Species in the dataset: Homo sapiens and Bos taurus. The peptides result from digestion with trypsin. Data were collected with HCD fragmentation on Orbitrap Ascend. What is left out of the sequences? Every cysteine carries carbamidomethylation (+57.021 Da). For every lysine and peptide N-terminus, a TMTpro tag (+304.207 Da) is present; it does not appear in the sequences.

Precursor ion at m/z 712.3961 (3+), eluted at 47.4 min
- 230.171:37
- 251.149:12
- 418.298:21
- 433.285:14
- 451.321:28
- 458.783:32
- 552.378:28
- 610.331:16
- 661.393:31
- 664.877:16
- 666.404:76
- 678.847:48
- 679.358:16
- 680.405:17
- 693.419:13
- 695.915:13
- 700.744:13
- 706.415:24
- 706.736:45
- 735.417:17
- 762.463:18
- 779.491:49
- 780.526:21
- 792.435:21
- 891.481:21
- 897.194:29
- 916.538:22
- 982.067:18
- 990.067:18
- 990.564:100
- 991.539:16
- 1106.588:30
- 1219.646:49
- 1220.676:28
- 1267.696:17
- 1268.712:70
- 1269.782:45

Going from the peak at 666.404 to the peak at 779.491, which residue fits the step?
The match is leucine or isoleucine (L/I): gap 113.087, residue mass 113.084.

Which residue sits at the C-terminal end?
K = lysine.

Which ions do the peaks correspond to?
{"y3": 666.404, "y4": 779.491, "b8": 1219.646, "b9²⁺": 678.847, "prec-NH3³⁺": 706.736, "y5²⁺": 458.783, "b3": 661.393, "y1": 451.321, "y2": 552.378, "y5": 916.538, "b5": 891.481, "b11²⁺": 792.435, "y4-NH3": 762.463, "internal LH": 251.149}

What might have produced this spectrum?
* QLDTETNLHLNTK - secure

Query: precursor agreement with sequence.
The expected m/z is 712.4033, making the error -10.0 ppm.

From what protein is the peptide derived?
Nucleoprotein TPR (TPR, P12270, Homo sapiens), residues 879 to 891; number of other genes with the same peptide: 1.

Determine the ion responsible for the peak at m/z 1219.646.
What appears at m/z 1219.646 is b8, namely the first 8 residues (QLDTETNL), charge 1+.